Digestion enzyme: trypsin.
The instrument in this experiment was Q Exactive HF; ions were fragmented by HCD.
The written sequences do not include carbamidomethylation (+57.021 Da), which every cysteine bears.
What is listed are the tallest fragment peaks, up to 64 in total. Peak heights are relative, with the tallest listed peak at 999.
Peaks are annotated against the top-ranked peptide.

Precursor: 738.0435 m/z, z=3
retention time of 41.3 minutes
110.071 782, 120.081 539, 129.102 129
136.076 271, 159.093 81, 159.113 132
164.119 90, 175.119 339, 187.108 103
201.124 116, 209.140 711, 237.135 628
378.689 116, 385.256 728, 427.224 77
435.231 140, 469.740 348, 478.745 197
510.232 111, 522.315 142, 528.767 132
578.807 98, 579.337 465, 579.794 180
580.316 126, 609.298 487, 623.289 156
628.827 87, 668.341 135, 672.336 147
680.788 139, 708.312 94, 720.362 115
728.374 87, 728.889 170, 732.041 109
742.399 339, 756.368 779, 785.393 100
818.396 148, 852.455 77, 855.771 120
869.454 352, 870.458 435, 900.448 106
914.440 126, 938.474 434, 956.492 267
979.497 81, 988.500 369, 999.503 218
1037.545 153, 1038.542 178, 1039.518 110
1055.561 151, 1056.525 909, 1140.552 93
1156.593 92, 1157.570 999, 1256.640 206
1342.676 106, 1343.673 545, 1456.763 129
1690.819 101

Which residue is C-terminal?
The residue is arginine (R).

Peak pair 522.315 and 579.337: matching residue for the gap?
The distance between the peaks is 57.022, which fits the residue mass of glycine (G), 57.021.

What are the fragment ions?
175.12 (y1), 385.26 (y3), 522.32 (y4), 579.34 (y5), 742.40 (y6), 870.46 (y7), 999.50 (y8), 1056.53 (y9), 528.77 (y9 2+), 1157.57 (y10), 1256.64 (y11), 628.83 (y11 2+), 1343.67 (y12), 672.34 (y12 2+), 1456.76 (y13), 728.89 (y13 2+), 988.50 (y18 2+), 237.14 (b2), 510.23 (b5), 609.30 (b6), 756.37 (b7), 378.69 (b7 2+), 869.45 (b8), 435.23 (b8 2+), 956.49 (b9), 478.75 (b9 2+), 1055.56 (b10), 1156.59 (b11), 578.81 (b11 2+), 1342.68 (b13), 1690.82 (b16), 914.44 (b17 2+), 427.22 (y7-NH3 2+), 1140.55 (y10-NH3), 720.36 (y13-NH3 2+), 900.45 (y16-H2O 2+), 979.50 (y18-H2O 2+), 938.47 (b9-H2O), 469.74 (b9-H2O 2+), 1037.55 (b10-H2O), 209.14 (a2), 728.37 (a7), 732.04 (precursor-H2O 3+), 159.11 (internal SV-CO), 187.11 (internal SV), 201.12 (internal LS), 110.07 (imm. H), 120.08 (imm. F), 136.08 (imm. Y), 1038.54 (b10-H2O isotope)

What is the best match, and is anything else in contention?
HVGTDVFLSVTGEQYGHPIR - near certain

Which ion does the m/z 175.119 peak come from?
Peak at m/z 175.119, assigned y1: the last residue (R), charge 1+.

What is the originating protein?
Putative stromal cell-derived factor 2-like protein 1 (sdf2l1, A0A2U9BSZ7), residues 161 to 180.

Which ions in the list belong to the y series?
y1, y3, y4, y5, y6, y7, y8, y9, y10, y11, y12, y13 and y18.

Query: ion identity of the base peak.
The ion observed at m/z 1157.570 is y10. It represents the last 10 residues (TGEQYGHPIR), charge 1+.